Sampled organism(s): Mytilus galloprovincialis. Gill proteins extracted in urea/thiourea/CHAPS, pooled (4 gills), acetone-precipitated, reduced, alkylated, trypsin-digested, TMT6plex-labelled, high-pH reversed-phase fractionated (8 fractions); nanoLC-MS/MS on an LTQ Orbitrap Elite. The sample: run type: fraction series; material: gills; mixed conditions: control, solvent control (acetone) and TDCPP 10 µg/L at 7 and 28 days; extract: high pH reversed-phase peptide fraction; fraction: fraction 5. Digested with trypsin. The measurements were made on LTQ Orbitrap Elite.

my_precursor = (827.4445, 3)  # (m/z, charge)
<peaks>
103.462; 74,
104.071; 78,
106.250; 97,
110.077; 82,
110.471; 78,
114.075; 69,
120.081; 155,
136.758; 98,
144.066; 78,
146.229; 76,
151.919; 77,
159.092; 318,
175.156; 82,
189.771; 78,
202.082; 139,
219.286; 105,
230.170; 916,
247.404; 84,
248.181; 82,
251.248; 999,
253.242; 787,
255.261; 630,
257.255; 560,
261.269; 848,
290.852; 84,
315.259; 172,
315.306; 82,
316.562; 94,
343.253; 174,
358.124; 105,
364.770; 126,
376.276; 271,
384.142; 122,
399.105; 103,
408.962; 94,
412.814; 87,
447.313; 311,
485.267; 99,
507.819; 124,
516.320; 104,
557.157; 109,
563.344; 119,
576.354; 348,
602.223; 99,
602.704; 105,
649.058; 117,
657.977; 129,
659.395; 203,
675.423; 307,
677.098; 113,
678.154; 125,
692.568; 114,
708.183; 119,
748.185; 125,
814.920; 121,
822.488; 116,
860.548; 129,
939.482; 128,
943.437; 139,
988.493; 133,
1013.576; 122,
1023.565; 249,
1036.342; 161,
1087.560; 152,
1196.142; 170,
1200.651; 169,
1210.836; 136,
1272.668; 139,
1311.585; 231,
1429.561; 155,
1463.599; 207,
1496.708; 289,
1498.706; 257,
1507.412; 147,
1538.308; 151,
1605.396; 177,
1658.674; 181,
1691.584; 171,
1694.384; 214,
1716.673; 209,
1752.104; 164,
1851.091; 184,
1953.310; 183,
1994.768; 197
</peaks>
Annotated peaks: 376.276 -> y1 +K[+229.1629], 447.313 -> y2 +A, 576.354 -> y3 +E, 675.423 -> y4 +V, 822.488 -> y5 +F, 1023.565 -> y7 +NS, 659.395 -> b4, 1087.560 -> b8, 1200.651 -> b9 +L, 120.081 -> Imm-F, 159.092 -> Imm-W, 230.170 -> cleaved tag
Ranked matches:
#1 VSDK[+229.1629]GQENLAWNSFVEAK[+229.1629] (very high)
Elemental formula: C105[13C]8H176N26[15N]2O34
Share of listed intensity explained: 22%
Bonds covered: 9 of 17
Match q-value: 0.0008
From protein: adenylate kinase (MGAL_10B065799, A0A8B6BEU5)
Protein positions: 45-62
Organism: Mytilus galloprovincialis
Stretches of unproven order: V1-K4, G5-N8, A10-W11, N12-S13